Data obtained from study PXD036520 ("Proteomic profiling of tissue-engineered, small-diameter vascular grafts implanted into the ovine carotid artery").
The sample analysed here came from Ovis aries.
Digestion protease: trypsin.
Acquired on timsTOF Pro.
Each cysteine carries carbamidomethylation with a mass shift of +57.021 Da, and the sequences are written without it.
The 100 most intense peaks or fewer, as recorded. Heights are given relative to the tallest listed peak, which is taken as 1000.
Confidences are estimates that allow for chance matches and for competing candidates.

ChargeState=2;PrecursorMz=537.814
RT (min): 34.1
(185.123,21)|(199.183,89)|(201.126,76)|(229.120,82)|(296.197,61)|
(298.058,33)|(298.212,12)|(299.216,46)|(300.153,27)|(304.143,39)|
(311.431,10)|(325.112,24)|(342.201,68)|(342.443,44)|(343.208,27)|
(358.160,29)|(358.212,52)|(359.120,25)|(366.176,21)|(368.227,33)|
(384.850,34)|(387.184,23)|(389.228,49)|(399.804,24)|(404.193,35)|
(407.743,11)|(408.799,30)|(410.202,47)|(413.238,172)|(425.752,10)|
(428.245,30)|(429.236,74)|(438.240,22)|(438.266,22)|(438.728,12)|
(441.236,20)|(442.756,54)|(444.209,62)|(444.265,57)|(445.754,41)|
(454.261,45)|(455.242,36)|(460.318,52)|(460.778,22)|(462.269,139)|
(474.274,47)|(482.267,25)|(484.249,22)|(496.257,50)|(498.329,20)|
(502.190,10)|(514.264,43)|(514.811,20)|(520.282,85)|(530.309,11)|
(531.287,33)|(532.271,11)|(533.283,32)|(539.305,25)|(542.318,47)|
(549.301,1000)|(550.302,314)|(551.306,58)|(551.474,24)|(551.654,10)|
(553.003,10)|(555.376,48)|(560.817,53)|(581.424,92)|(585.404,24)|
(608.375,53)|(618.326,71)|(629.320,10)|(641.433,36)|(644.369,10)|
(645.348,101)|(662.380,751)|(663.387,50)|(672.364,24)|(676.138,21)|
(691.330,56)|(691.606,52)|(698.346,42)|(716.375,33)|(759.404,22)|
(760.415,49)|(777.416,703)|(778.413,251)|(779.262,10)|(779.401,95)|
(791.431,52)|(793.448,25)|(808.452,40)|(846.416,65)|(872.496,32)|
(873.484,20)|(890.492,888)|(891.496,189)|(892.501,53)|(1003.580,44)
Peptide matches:
* ALLDISSSLR, 0.99
PTMs: none
Molecular formula: C46H83N13O16
Monoisotopic mass: 1073.6081 Da
Explained intensity: 66%
Stretches of unproven order: S7-R10
Explained peaks:
y5 549.301
y8 890.492
y6 662.380
y7 777.416
y5 13C 550.302
y7 13C 778.413
y8 13C 891.496
b4 413.238
y4 462.269
y6-NH3 645.348
int LD 229.120
int LDIS 429.236
int LLD 342.201
y5 13C2 551.306
y4-H2O 444.265
y8 13C2 892.501
y3-NH3 358.212
y6 13C 663.387
y9 1003.580
y8^2 445.754
y5-H2O 531.287
y8-H2O 872.496
y7-H2O 759.404
y8-NH3 873.484
b3 298.212
y5-NH3 532.271
y6-H2O 644.369